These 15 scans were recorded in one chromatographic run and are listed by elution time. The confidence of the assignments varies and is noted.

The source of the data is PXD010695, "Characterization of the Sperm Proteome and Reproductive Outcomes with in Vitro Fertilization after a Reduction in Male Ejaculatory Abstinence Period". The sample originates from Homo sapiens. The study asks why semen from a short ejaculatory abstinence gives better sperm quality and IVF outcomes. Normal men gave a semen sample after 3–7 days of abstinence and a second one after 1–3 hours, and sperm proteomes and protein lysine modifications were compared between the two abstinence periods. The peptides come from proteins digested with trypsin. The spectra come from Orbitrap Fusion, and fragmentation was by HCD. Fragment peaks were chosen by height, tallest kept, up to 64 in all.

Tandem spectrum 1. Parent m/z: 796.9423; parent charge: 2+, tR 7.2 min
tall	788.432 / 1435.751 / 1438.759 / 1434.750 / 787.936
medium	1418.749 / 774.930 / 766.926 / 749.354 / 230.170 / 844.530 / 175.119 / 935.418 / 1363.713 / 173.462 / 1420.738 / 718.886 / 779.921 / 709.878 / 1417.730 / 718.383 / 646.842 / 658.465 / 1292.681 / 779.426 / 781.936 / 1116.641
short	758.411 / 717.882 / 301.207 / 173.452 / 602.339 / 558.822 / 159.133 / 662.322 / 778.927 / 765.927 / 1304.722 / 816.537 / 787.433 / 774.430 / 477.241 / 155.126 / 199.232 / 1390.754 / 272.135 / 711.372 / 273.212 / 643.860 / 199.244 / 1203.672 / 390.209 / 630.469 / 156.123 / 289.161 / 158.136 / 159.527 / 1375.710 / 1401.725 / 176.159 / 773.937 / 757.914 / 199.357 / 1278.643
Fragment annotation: y1 at 175.119 | y2 at 289.161 | y3 at 390.209 | y4 at 477.241 | y6 at 662.322 | y7 at 749.354 | y9 at 935.418 | y10 at 1292.681 | y10^2 at 646.842 | b1 at 301.207 | b2 at 658.465 | b4 at 844.530 | b7 at 1116.641 | b7^2 at 558.822 | b8 at 1203.672 | b8^2 at 602.339 | b9 at 1304.722 | y2-NH3 at 272.135 | b9-H2O^2 at 643.860 | a1 at 273.212 | a2 at 630.469 | a4 at 816.537 | precursor-H2O^2 at 787.936 | precursor-NH3^2 at 788.432 | intact tag at 230.170
ID: [+229.1629]-AK[+229.1629]GESGQSTNR
Probability correct: 0.99
Close rivals: none found

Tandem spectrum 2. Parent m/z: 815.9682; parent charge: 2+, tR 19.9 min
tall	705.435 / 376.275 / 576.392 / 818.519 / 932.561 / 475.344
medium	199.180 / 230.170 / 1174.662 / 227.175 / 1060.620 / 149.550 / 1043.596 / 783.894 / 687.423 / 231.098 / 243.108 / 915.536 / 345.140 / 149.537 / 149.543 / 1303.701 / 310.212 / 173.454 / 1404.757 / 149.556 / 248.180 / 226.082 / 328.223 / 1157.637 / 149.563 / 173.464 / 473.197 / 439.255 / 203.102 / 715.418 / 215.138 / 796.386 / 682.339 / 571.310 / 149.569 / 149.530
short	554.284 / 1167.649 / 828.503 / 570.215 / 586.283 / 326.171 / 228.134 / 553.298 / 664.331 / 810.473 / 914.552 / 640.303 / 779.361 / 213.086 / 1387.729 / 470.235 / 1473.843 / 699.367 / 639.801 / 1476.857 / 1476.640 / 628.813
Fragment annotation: y1 at 376.275 | y2 at 475.344 | y3 at 576.392 | y4 at 705.435 | y5 at 818.519 | y6 at 932.561 | y7 at 1060.620 | y8 at 1174.662 | y9 at 1303.701 | y10 at 1404.757 | b2 at 227.175 | b3 at 328.223 | b5 at 571.310 | b6 at 699.367 | y4-H2O at 687.423 | y6-H2O at 914.552 | y6-NH3 at 915.536 | y7-NH3 at 1043.596 | y8-NH3 at 1157.637 | y10-NH3 at 1387.729 | b3-H2O at 310.212 | b4-H2O at 439.255 | b5-H2O at 553.298 | b5-NH3 at 554.284 | b6-NH3 at 682.339 | b7-NH3 at 796.386 | a2 at 199.180 | internal-TE-CO at 203.102 | internal-TE-H2O at 213.086 | internal-LT at 215.138 | internal-NL at 228.134 | internal-TE at 231.098 | internal-NQ at 243.108 | internal-TEN at 345.140 | internal-NQNL at 470.235 | internal-TENQ at 473.197 | intact tag at 230.170
ID: LLTENQNLETVK[+229.1629]
Probability correct: 0.99
Close rivals: none found

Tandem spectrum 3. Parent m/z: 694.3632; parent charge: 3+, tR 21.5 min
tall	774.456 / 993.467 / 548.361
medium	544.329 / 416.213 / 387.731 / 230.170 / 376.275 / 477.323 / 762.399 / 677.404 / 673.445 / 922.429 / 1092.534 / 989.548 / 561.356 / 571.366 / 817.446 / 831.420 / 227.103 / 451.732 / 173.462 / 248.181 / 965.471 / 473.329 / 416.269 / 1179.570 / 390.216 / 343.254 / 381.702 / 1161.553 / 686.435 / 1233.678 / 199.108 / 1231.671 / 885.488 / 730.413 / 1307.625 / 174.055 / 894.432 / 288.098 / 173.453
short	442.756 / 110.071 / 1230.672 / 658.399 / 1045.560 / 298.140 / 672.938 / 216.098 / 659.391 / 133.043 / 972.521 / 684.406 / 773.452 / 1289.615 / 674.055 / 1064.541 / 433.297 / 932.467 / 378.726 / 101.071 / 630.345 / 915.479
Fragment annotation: y1 at 376.275 | y2 at 477.323 | y3 at 548.361 | y4 at 677.404 | y5 at 774.456 | y5^2 at 387.731 | y7 at 989.548 | b2 at 416.269 | b3 at 544.329 | b4 at 762.399 | b5 at 922.429 | b6 at 993.467 | b7 at 1092.534 | b8 at 1179.570 | b9 at 1307.625 | y4-H2O at 659.391 | y5-H2O^2 at 378.726 | y6-NH3 at 885.488 | y6-H2O^2 at 442.756 | y7-NH3 at 972.521 | b8-H2O at 1161.553 | b9-H2O at 1289.615 | a5 at 894.432 | a6 at 965.471 | a7 at 1064.541 | internal-PE-CO at 199.108 | internal-SQ at 216.098 | internal-PE at 227.103 | internal-PEA at 298.140 | imm Q at 101.071 | imm C(cam) at 133.043 | intact tag at 230.170
ID: [+229.1629]-SVQW[+31.9898]C[+57.0215]AVSQPEATK[+229.1629]
Probability correct: 0.90
Close rivals: none found

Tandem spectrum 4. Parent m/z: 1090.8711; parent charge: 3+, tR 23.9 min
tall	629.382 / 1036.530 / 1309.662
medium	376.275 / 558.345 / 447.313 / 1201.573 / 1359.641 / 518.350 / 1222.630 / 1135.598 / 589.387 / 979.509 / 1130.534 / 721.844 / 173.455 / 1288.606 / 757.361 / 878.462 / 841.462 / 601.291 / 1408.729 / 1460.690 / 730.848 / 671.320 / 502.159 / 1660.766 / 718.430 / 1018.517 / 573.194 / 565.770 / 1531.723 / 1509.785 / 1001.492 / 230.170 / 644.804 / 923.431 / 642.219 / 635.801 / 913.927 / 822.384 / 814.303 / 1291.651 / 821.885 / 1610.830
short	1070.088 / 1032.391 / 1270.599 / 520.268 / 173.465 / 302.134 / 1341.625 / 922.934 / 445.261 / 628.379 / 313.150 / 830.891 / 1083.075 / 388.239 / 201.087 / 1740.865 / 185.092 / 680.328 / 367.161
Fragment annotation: no ion series assigned
ID: no confident match

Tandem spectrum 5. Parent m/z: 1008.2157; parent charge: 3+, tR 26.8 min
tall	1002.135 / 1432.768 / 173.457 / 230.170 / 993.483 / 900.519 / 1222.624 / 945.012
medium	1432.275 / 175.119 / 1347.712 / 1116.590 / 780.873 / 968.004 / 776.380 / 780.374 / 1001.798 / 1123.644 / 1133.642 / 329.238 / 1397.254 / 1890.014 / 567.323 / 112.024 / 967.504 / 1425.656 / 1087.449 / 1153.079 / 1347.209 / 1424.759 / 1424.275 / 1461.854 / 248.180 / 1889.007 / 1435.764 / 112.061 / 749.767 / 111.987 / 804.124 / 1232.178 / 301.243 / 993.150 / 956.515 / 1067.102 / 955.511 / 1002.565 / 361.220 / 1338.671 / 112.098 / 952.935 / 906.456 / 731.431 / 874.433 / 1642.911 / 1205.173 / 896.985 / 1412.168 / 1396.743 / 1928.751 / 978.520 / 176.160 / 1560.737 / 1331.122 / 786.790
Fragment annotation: y1 at 175.119 | y9 at 1222.624 | y13 at 1889.007 | y13^2 at 945.012 | y18^2 at 1347.209 | b1 at 329.238 | b5 at 776.380 | b6 at 1133.642 | b6^2 at 567.323 | b10^2 at 900.519 | b13^2 at 1067.102 | b14^2 at 1123.644 | b15^2 at 1205.173 | b18^2 at 1424.275 | a1 at 301.243 | intact tag at 230.170 | y18^2 13C at 1347.712 | y13 13C at 1890.014
ID: [+229.1629]-VC[+57.0215]ASEK[+229.1629]PPK[+229.1629]DLGYIYFYQR via the M+1 peak
Probability correct: 0.65
Close rivals: none found

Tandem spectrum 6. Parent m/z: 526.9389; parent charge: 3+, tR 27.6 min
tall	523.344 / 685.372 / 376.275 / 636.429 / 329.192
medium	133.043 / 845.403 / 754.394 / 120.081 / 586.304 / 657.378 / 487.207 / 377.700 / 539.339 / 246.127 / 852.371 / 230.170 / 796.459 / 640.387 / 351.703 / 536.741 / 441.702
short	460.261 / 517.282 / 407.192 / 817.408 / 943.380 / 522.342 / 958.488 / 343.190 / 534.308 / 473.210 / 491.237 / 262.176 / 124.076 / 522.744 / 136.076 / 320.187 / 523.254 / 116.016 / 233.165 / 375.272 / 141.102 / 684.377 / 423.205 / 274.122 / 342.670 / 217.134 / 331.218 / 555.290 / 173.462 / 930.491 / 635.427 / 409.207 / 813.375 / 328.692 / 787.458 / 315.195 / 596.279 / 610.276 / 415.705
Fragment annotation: y1 at 376.275 | y2 at 523.344 | y2^2 at 262.176 | y3 at 636.429 | y4 at 796.459 | b1 at 331.218 | b2 at 460.261 | b3 at 517.282 | b6 at 943.380 | y6-NH3^2 at 523.254 | b4-H3PO4 at 586.304 | b5-H3PO4 at 685.372 | b6-H3PO4 at 845.403 | b7-H3PO4 at 958.488 | internal-C[+57.0215]L-CO at 246.127 | internal-C[+57.0215]L at 274.122 | imm F at 120.081 | imm C(cam) at 133.043 | intact tag at 230.170
ID: [+229.1629]-TEGS[+79.9663]VC[+57.0215]LFK[+229.1629]
Probability correct: 0.99
Close rivals: none found

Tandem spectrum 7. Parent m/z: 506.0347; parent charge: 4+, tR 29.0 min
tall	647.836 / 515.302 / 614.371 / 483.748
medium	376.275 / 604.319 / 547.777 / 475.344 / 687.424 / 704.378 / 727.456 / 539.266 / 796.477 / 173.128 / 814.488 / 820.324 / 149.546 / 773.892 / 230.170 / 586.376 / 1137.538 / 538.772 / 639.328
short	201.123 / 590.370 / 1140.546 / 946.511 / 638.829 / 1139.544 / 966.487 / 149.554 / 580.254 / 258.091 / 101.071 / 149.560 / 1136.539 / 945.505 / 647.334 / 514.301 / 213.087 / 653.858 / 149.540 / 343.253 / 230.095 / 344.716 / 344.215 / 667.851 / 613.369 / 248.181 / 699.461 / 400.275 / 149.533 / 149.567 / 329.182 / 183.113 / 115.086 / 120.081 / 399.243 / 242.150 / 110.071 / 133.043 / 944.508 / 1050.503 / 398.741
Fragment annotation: no ion series assigned
ID: none found

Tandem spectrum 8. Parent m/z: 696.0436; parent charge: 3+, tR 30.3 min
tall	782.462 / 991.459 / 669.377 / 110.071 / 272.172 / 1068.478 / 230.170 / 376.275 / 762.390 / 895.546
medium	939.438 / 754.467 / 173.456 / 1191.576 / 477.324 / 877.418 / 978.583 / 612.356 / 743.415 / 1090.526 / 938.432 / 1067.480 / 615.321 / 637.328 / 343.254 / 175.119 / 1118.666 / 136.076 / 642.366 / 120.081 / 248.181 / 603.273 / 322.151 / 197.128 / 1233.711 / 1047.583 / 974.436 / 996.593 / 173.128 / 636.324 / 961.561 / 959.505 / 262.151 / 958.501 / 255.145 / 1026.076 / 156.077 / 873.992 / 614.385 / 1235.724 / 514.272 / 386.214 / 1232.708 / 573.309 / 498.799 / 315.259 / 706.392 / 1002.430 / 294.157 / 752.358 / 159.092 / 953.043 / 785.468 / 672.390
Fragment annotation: y1 at 175.119 | y2 at 272.172 | y3 at 386.214 | y4 at 514.272 | y5 at 615.321 | y6 at 762.390 | y7 at 877.418 | y8 at 991.459 | y9 at 1090.526 | y10 at 1191.576 | b1 at 343.254 | b4 at 612.356 | b5 at 669.377 | b6 at 782.462 | b7 at 895.546 | b8 at 996.593 | y2-NH3 at 255.145 | y8-NH3 at 974.436 | b8-H2O at 978.583 | a1 at 315.259 | a6 at 754.467 | imm F at 120.081 | intact tag at 230.170
ID: [+229.1629]-IGPDGLITVNDFTQNPR
Probability correct: 0.65
Close rivals: [+229.1629]-IGPDGIITVNDFTQNPR, probability 0.30
Mass alone cannot separate the I and L versions.

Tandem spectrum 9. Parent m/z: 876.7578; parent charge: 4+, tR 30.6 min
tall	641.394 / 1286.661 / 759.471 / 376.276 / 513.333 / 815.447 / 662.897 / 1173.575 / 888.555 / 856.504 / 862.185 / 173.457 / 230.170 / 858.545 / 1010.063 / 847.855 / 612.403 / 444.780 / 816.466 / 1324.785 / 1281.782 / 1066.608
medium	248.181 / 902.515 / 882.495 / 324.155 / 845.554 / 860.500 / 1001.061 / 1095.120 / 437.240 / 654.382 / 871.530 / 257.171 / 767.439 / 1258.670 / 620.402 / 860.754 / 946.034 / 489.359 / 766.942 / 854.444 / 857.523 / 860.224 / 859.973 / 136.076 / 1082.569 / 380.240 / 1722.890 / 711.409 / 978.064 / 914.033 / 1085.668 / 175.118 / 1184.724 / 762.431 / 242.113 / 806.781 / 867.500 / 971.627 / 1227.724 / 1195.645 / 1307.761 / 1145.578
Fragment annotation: y1 at 376.276 | y2 at 513.333 | y2^2 at 257.171 | y3 at 612.403 | y4 at 759.471 | y4^2 at 380.240 | y5 at 858.545 | y6 at 971.627 | y7 at 1085.668 | b6 at 856.504 | b10^2 at 766.942 | b13^2 at 902.515 | b14^2 at 946.034 | b15^2 at 1010.063 | b16^2 at 1066.608 | b17^2 at 1095.120 | b15-H2O^2 at 1001.061 | precursor-CH4SO^4 at 860.500 | intact tag at 230.170 | b10^2 13C at 767.439 | precursor-CH4SO^4 13C at 860.754
ID: [+229.1629]-VAILDDK[+229.1629]TAM[+15.9949]VTASQLGQTNLVFVHK[+229.1629] via the M+1 peak
Probability correct: 0.98
Close rivals: none found

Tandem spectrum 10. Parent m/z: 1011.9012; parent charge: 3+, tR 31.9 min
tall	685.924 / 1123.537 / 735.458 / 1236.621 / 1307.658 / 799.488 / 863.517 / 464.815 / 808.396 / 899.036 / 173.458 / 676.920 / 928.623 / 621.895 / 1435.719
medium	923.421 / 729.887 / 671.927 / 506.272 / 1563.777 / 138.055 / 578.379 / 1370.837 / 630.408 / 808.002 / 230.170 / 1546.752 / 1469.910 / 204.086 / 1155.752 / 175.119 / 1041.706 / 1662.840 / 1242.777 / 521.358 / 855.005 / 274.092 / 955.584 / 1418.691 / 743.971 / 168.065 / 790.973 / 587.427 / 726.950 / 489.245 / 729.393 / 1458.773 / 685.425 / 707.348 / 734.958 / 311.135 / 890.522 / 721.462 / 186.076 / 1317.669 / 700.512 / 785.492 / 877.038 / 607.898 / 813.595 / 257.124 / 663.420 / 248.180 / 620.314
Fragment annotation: y1 at 175.119 | y4 at 506.272 | y5 at 620.314 | y6 at 707.348 | y7 at 808.396 | y8 at 923.421 | y10 at 1123.537 | y11 at 1236.621 | y12 at 1307.658 | y13 at 1435.719 | y14 at 1563.777 | y15 at 1662.840 | b1 at 587.427 | b2 at 700.512 | b3 at 813.595 | b4 at 928.623 | b4^2 at 464.815 | b5 at 1041.706 | b5^2 at 521.358 | b6 at 1155.752 | b6^2 at 578.379 | b7 at 1242.777 | b7^2 at 621.895 | b8 at 1370.837 | b8^2 at 685.924 | b9 at 1469.910 | b9^2 at 735.458 | b10^2 at 799.488 | b11^2 at 863.517 | b12^2 at 899.036 | b13^2 at 955.584 | y4-NH3 at 489.245 | y13-NH3 at 1418.691 | y14-NH3 at 1546.752 | b8-H2O^2 at 676.920 | b9-NH3^2 at 726.950 | b10-NH3^2 at 790.973 | b11-NH3^2 at 855.005 | b12-NH3^2 at 890.522 | internal-QQ at 257.124 | intact tag at 230.170
ID: [+229.1629]-K[+229.1629]ILDINSQVQQALLSDTSNPAYR via the M+1 peak
Probability correct: 0.99
Close rivals: none found

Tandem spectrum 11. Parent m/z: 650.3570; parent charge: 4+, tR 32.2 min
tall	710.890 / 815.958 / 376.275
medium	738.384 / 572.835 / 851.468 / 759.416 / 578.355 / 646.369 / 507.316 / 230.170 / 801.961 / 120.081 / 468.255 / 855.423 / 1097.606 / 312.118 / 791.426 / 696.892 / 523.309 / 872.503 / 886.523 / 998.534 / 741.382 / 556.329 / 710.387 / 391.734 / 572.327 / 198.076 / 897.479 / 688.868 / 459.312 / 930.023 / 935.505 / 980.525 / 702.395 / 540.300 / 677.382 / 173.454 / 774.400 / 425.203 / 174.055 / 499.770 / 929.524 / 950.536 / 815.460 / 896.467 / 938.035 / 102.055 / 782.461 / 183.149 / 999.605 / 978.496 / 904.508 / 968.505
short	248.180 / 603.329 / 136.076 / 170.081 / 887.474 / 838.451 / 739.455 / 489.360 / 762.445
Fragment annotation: y1 at 376.275 | y2 at 523.309 | y3 at 741.382 | y4 at 855.423 | y5 at 968.505 | b6^2 at 572.835 | b7^2 at 646.369 | b8^2 at 710.890 | b9^2 at 759.416 | b10^2 at 815.958 | b11^2 at 872.503 | b12^2 at 929.524 | y2-CH4SO at 459.312 | y3-CH4SO at 677.382 | y4-CH4SO at 791.426 | y5-CH4SO at 904.508 | imm E at 102.055 | imm F at 120.081 | intact tag at 230.170 | b12^2 13C at 930.023
ID: [+229.1629]-EAVEK[+229.1629]EFEPLLNW[+31.9898]M[+15.9949]K[+229.1629]
Probability correct: 0.90
Close rivals: none found

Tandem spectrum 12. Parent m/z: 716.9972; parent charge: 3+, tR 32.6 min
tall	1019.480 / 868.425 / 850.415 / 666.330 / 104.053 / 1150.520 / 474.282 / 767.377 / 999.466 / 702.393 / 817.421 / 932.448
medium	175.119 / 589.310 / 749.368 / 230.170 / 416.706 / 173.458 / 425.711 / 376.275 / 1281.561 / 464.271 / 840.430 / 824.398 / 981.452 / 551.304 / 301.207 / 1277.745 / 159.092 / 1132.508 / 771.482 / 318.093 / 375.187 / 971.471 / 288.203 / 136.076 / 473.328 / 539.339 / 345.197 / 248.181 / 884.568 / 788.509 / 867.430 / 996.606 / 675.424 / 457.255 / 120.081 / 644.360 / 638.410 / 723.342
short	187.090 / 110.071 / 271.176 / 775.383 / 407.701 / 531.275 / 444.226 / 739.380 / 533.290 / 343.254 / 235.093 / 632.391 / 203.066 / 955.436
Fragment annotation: y1 at 175.119 | y2 at 288.203 | y3 at 474.282 | y4 at 589.310 | y5 at 702.393 | y6 at 817.421 | y7 at 932.448 | y8 at 1019.480 | y9 at 1150.520 | y10 at 1281.561 | b1 at 301.207 | b2 at 464.271 | b3 at 551.304 | b4 at 666.330 | b5 at 767.377 | b6 at 868.425 | b7 at 999.466 | y2-NH3 at 271.176 | y3-NH3 at 457.255 | y9-H2O at 1132.508 | b3-H2O at 533.290 | b5-H2O at 749.368 | b6-H2O at 850.415 | b7-H2O at 981.452 | a5 at 739.380 | a6 at 840.430 | a7 at 971.471 | internal-SD at 203.066 | internal-SDD at 318.093 | imm M at 104.053 | imm Y at 136.076 | imm W at 159.092 | intact tag at 230.170
ID: [+229.1629]-AYSDTTMMSDDIDWLR
Probability correct: 0.99
Close rivals: none found

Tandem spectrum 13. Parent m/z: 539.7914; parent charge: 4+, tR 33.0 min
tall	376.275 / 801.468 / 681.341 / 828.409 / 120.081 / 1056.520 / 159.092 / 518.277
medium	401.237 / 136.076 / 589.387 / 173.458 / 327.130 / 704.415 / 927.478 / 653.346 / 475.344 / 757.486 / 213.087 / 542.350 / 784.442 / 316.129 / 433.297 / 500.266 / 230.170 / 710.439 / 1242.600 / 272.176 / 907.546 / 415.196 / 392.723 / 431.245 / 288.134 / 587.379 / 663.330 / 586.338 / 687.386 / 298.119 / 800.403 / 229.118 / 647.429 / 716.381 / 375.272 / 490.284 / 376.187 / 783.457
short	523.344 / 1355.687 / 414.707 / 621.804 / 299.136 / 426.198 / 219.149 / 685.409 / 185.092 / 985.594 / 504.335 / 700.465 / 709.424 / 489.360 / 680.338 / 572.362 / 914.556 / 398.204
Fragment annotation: y1 at 376.275 | y2 at 475.344 | y3 at 589.387 | y4 at 704.415 | y5 at 801.468 | y5^2 at 401.237 | y6 at 914.556 | b2 at 431.245 | b3 at 518.277 | b4 at 681.341 | b5 at 828.409 | b6 at 927.478 | b7 at 1056.520 | b8 at 1242.600 | b9 at 1355.687 | y3-NH3 at 572.362 | y4-NH3 at 687.386 | y5-NH3 at 784.442 | y5-NH3^2 at 392.723 | b3-H2O at 500.266 | b4-H2O at 663.330 | a3 at 490.284 | a4 at 653.346 | internal-PN[+0.9840]-CO at 185.092 | internal-PN[+0.9840] at 213.087 | internal-VE at 229.118 | internal-EW-CO at 288.134 | internal-EW-H2O at 298.119 | internal-EW at 316.129 | internal-PN[+0.9840]N at 327.130 | internal-FVE at 376.187 | internal-VEW at 415.196 | internal-PN[+0.9840]NV at 426.198 | imm F at 120.081 | imm Y at 136.076 | imm W at 159.092 | intact tag at 230.170
ID: [+229.1629]-NSSYFVEWIPN[+0.9840]NVK[+229.1629]
Probability correct: 0.98
Close rivals: none found

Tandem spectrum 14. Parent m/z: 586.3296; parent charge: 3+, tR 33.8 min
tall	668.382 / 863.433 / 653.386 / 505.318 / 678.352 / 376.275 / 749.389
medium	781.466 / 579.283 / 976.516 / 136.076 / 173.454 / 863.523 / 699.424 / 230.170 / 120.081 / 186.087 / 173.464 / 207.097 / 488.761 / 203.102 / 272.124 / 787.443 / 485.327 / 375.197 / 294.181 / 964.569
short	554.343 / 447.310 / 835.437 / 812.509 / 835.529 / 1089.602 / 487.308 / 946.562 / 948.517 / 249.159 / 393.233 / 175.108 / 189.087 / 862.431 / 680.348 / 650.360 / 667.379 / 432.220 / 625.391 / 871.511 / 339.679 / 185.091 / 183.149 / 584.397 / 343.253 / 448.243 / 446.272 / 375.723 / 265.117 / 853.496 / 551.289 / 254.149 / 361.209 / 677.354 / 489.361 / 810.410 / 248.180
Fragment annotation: y1 at 376.275 | y2 at 505.318 | y3 at 668.382 | y4 at 781.466 | b1 at 361.209 | b2 at 448.243 | b3 at 579.283 | b4 at 678.352 | b5 at 749.389 | b6 at 863.433 | b7 at 976.516 | b8 at 1089.602 | y2-H2O at 487.308 | a3 at 551.289 | a4 at 650.360 | a6 at 835.437 | a7 at 948.517 | internal-AN at 186.087 | imm Y at 136.076 | intact tag at 230.170
ID: [+229.1629]-MSMVANLLYEK[+229.1629]
Probability correct: 0.99
Close rivals: none found

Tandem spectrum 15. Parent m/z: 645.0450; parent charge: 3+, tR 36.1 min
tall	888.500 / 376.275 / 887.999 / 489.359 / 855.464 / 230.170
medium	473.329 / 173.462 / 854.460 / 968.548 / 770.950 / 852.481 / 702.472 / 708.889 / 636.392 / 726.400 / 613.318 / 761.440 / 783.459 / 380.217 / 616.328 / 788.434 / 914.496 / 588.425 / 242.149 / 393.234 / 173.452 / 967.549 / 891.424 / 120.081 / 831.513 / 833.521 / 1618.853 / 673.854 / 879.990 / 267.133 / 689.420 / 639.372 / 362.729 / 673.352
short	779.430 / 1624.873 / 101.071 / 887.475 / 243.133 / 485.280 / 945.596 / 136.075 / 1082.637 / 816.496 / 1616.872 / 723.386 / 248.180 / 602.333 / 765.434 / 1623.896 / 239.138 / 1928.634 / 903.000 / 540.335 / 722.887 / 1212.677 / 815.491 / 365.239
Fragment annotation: y1 at 376.275 | y2 at 489.359 | y3 at 588.425 | y4 at 702.472 | y7^2 at 540.335 | y10^2 at 689.420 | y11^2 at 770.950 | b1 at 393.234 | b3 at 613.318 | b4 at 726.400 | b5 at 854.460 | b6 at 967.549 | a1 at 365.239 | precursor-NH3^3 at 639.372 | imm Q at 101.071 | imm Y at 136.075 | intact tag at 230.170
ID: [+229.1629]-YYGLQILENVIK[+229.1629], carrying a sodium ion in place of a proton (+21.982 Da) at an undetermined site
Probability correct: 0.90
Close rivals: none found